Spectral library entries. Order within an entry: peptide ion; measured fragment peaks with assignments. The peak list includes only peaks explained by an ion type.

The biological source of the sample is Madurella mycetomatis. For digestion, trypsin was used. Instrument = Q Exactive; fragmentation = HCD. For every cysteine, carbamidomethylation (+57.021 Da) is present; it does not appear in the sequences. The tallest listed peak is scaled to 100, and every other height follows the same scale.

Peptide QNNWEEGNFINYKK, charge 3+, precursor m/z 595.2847
147.113 86 y1
159.092 79 imm. W
225.099 39 b2-H2O
226.082 43 b2-NH3
243.109 26 b2
275.207 60 y2
339.142 39 b3-H2O
340.123 45 b3-NH3
375.200 30 int NFI
438.273 44 y3
526.202 23 b4-NH3
535.289 35 y4-NH3
552.315 100 y4
654.266 27 b5-H2O
812.464 34 y6
954.374 20 b8-H2O
955.359 19 b8-NH3
983.527 21 y8
Reliability: near certain

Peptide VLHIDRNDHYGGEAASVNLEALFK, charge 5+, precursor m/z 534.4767
147.113 60 y1
157.133 26 int AL-CO
185.129 31 int AL
185.164 56 a2
200.139 22 int NL-CO
201.087 43 int EA
215.139 49 int LE-CO
228.133 25 int NL
243.135 21 int LE
251.149 20 int LH
258.108 19 int GEA
294.181 98 y2
314.170 40 int LEA
350.219 73 b3
407.267 19 y3
478.303 68 y4
546.305 20 y10++
550.784 47 b9++
589.339 23 y5-H2O
607.348 100 y5
660.825 17 b11++
720.431 32 y6
753.851 96 b13++
789.374 64 b14++
834.473 40 y7
859.415 35 b16-H2O++
859.905 42 b16-NH3++
963.504 72 b8
1100.556 43 b9
Reliability: near certain

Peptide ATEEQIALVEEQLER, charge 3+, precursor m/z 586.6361
145.097 10 a2
155.081 12 b2-H2O
158.092 16 y1-NH3
173.092 19 b2
175.119 74 y1
284.125 12 b3-H2O
304.161 19 y2
369.140 38 int EEQ-H2O
387.149 18 int EEQ
417.245 25 y3
528.280 13 y4-NH3
545.306 26 y4
559.234 15 b5
656.332 14 y5-H2O
672.323 27 b6
674.347 53 y5
725.344 11 b7-H2O
785.383 22 y6-H2O
803.389 100 y6
902.458 48 y7
1015.545 29 y8
1086.585 11 y9
Reliability: near certain

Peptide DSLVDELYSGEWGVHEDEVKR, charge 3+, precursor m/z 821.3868
159.091 22 imm. W
175.119 43 y1
203.066 22 b2
298.140 74 b3-H2O
316.151 22 b3
339.203 100 int EVK-H2O
357.213 78 int EVK
358.160 18 int DEL
456.733 14 y7++
531.323 32 y4
764.362 22 y13++
775.397 33 y6
845.895 20 y14++
912.455 86 y7
1068.544 58 y9
1254.625 42 y10
1440.697 27 y12
1527.713 34 y13
Reliability: near certain

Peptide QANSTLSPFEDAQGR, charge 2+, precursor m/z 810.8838
172.108 17 a2
175.119 17 y1
182.091 11 b2-H2O
183.077 19 b2-NH3
186.088 6 int AN
200.104 15 b2
296.135 11 b3-H2O
297.120 32 b3-NH3
431.234 51 y4
546.263 21 y5
822.378 16 y7
902.398 12 y8-NH3
919.424 100 y8
1006.457 76 y9
1119.544 39 y10
1220.593 23 y11
1307.614 15 y12
1421.677 18 y13
Reliability: near certain